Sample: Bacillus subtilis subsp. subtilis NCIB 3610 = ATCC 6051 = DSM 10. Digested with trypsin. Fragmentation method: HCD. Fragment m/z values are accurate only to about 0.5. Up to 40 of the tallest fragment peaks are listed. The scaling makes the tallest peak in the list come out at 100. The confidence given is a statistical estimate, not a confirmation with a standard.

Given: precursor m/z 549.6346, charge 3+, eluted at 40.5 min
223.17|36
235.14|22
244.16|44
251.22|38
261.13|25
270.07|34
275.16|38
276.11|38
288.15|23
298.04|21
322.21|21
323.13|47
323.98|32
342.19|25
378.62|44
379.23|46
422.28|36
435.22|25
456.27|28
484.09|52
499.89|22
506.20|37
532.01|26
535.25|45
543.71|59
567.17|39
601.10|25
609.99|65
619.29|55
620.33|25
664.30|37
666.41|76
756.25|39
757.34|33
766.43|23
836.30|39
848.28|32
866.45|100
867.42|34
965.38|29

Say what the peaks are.
275.16 = y2, 422.28 = y3, 535.25 = y4, 664.30 = y5, 965.38 = y8, 532.01 = y9++, 609.99 = y10++, 666.41 = y11++, 298.04 = b2-H2O, 288.15 = a2, 601.10 = y10-H2O++ or y10-NH3++, 543.71 = precursor-H2O+++

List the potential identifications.
EWIRPSDVELFKK (firm, 99%)

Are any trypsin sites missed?
Missed after K12; count 1.

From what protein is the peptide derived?
N-acetylglucosamine-6-phosphate deacetylase (nagA, O34450), residues 151 to 163.